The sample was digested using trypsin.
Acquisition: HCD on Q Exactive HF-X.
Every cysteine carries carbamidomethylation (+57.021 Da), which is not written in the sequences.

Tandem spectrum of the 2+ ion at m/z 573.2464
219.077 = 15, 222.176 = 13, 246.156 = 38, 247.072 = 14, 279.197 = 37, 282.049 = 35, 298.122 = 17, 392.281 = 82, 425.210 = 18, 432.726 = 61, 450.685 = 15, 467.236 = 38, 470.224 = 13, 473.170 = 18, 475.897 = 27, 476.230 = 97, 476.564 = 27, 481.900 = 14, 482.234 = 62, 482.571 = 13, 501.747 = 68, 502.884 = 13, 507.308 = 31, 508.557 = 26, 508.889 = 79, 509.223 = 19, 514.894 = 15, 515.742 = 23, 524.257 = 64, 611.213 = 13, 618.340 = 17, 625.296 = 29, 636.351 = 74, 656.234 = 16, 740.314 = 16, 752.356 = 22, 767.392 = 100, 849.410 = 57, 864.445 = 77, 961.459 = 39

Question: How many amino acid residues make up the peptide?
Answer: It contains 10 residues.

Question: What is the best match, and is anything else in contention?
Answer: NS(+79.97)PMEDLGAK(+4.03) (99%)

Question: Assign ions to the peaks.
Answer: 222.18 y2 | 279.20 y3 | 282.05 b2 | 392.28 y4 | 432.73 y8++ | 467.24 y9-H3PO4++ | 473.17 internal PMED | 507.31 y5 | 524.26 parent-H3PO4++ | 618.34 y6-H2O | 636.35 y6 | 656.23 b6-H3PO4 | 767.39 y7 | 864.45 y8